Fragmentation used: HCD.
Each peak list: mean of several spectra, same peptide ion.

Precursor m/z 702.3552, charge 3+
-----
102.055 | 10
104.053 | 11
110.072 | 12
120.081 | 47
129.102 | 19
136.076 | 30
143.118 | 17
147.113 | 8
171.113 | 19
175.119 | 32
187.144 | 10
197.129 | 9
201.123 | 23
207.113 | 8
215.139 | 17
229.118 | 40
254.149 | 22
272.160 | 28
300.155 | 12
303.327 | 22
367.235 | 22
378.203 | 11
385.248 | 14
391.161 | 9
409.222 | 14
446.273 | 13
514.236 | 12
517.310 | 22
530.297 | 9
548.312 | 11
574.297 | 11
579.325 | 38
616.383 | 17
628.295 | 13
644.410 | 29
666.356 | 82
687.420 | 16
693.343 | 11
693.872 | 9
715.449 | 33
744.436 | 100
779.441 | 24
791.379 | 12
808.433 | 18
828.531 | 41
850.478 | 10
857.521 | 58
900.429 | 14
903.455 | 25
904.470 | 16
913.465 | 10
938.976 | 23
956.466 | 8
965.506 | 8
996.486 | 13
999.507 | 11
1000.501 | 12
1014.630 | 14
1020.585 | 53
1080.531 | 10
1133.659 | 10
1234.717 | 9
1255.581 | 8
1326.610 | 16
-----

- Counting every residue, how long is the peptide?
  Residue count: 19.

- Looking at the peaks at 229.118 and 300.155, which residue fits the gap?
  Subtraction gives 71.037, which matches the residue mass of alanine (A) (71.037).

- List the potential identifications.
  IDAPTREEIDDALSGLFSR
Certainty: firm, 99%

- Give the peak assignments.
  666.356 = y6; 120.081 = imm. F; 229.118 = b2; 579.325 = y5; 175.119 = y1; 272.160 = a3; 903.455 = y16^2; 779.441 = y7; 938.976 = y17^2; 201.123 = a2; 1326.610 = b12; 409.222 = y3; 996.486 = y18^2; 628.295 = b11^2; 300.155 = b3; 850.478 = y8; 102.055 = imm. E; 1080.531 = y10; 1255.581 = b11; 965.506 = y9

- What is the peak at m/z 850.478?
  The ion y8 accounts for m/z 850.478: the last 8 residues (ALSGLFSR), charge 1+.

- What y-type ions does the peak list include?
  y1, y3, y5, y6, y7, y8, y9, y10, y16, y17 and y18.

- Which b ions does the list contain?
  b2, b3, b11 and b12.